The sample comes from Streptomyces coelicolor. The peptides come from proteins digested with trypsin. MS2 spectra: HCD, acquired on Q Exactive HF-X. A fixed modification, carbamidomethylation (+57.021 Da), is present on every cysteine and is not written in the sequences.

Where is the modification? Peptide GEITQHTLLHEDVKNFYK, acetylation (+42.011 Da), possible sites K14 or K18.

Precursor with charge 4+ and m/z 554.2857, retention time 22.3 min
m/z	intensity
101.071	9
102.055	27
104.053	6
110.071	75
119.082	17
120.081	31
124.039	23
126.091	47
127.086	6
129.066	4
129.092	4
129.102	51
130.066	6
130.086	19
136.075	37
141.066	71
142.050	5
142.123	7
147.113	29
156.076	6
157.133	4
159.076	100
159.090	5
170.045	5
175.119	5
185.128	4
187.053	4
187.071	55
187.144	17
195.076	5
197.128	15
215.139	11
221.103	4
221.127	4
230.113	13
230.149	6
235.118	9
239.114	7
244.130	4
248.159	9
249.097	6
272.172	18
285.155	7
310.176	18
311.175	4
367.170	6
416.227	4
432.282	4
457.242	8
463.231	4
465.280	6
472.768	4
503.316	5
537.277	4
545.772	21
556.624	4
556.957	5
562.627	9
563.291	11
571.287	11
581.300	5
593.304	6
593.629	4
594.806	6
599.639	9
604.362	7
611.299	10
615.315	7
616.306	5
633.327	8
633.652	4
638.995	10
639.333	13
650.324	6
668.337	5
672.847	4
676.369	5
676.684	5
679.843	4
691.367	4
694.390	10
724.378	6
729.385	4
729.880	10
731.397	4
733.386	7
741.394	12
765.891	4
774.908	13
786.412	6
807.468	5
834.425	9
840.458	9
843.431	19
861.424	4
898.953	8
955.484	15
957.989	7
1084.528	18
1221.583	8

Ion(s) y1+ at 147.113, y2+ at 310.176 and y4+ at 571.287: match for K14, no match for K18. K14 is the site: GEITQHTLLHEDVK[Acetyl]NFYK.

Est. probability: 99%
Peak assignments: 159.076 = a2+, 110.071 = Imm-H, 187.071 = b2+, 129.102 = y1-H2O+, 126.091 = Imm-K(ac)-NH3, 136.075 = Imm-Y, 120.081 = Imm-F, 147.113 = y1+, 102.055 = Imm-E, 843.431 = y13++, 130.086 = y1-NH3+, 310.176 = y2+, 1084.528 = y8+, 187.144 = int IT-CO, 955.484 = y7+, 197.128 = int IT-H2O, 639.333 = y15+++ 13C, 230.113 = int TQ, 774.908 = y12++, 741.394 = y5+, 215.139 = int IT, 571.287 = y4+, 611.299 = y9++, 638.995 = y15+++, 840.458 = y6+, 834.425 = y13-H2O++, 562.627 = y13+++, 101.071 = Imm-Q, 457.242 = y3+, 898.953 = y14-NH3++, 1221.583 = y9+, 957.989 = y15++, 285.155 = int K[Acetyl]N, 239.114 = int HT, 465.280 = int HTLL, 367.170 = int TQH, 724.378 = y11++, 676.684 = y16+++, 221.103 = int HT-H2O, 765.891 = y12-H2O++